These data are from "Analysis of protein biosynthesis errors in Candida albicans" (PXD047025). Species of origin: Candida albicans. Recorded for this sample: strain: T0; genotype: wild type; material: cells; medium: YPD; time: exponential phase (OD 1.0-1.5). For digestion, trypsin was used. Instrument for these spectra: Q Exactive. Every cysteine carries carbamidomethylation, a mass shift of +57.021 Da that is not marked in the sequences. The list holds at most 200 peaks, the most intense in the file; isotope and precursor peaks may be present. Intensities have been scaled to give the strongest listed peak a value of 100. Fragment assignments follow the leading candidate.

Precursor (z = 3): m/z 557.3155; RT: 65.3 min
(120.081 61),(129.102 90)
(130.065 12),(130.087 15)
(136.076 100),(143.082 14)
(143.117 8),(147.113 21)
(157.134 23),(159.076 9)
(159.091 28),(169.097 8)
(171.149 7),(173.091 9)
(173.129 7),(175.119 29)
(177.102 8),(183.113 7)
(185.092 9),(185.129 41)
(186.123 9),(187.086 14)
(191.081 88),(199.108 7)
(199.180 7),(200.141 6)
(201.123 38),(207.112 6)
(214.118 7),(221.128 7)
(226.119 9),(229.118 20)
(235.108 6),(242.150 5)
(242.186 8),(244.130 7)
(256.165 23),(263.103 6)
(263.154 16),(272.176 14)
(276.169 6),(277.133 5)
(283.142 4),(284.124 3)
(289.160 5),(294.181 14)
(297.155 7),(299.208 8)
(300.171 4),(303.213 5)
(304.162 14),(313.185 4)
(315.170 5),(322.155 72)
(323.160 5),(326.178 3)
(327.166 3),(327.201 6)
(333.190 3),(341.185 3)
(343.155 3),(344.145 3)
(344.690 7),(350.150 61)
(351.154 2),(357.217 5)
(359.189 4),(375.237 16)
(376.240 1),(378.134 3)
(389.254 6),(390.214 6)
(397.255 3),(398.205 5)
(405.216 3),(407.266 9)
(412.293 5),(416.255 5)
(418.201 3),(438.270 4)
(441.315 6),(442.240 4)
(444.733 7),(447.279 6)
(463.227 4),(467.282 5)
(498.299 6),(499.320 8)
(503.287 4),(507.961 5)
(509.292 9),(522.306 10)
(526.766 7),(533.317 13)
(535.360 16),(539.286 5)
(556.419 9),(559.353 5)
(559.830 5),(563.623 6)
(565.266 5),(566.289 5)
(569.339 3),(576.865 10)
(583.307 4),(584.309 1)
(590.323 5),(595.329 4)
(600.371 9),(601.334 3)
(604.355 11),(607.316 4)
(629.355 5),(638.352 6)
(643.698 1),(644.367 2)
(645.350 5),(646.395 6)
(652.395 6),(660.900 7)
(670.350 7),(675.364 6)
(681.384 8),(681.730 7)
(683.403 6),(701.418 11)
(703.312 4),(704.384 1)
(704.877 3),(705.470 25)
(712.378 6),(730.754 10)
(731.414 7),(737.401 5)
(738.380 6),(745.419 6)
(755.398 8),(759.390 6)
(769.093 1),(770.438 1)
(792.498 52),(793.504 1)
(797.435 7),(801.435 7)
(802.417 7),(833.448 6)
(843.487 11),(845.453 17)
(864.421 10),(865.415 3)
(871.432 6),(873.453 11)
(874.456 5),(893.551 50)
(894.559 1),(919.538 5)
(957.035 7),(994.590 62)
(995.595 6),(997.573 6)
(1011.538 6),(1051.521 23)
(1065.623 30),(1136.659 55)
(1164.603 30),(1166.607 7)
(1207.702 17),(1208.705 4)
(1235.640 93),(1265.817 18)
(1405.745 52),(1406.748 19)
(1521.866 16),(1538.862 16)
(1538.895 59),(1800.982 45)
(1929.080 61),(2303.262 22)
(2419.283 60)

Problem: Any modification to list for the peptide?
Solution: Nope.

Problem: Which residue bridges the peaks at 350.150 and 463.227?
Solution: The distance between the peaks is 113.077, which fits the residue mass of leucine or isoleucine (L/I), 113.084.

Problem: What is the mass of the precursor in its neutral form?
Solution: Subtract 1.00728 from the m/z and multiply the result by 3: 1668.925 Da.

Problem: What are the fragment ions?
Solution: 147.113: y1 | 294.181: y2 | 407.266: y3 | 535.360: y4 | 705.470: y6 | 792.498: y7 | 893.551: y8 | 447.279: y8^2 | 994.590: y9 | 1065.623: y10 | 533.317: y10^2 | 1136.659: y11 | 1207.702: y12 | 604.355: y12^2 | 660.900: y13^2 | 350.150: b2 | 463.227: b3 | 129.102: y1-H2O | 130.087: y1-NH3 | 276.169: y2-H2O | 389.254: y3-H2O | 438.270: y8-H2O^2 | 559.830: y11-H2O^2 | 745.419: y14-NH3^2 | 759.390: b7-H2O | 322.155: a2 | 214.118: int AAA | 226.119: int AAT-H2O | 244.130: int AAT | 256.165: int LAA | 299.208: int GIK | 327.201: int LAAA | 359.189: int TSGI | 412.293: int GIKI | 120.081: immonium F | 136.076: immonium Y | 159.091: immonium W | 323.160: a2 M+1 | 351.154: b2 M+1 | 793.504: y7 M+1 | 894.559: y8 M+1 | 995.595: y9 M+1 | 1208.705: y12 M+1

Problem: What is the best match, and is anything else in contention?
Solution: YWLAAATTSGIKIFK - 0.99

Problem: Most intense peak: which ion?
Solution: The peak at m/z 136.076 is assigned to immonium Y, which represents the immonium ion of tyrosine.

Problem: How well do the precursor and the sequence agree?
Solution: From the calculated m/z, 557.3153, an error of +0.4 ppm follows.

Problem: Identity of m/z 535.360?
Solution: m/z 535.360 is y4: the last 4 residues (KIFK), charge 1+.

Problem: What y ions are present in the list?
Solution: y1, y2, y3, y4, y6, y7, y8, y9, y10, y11, y12 and y13.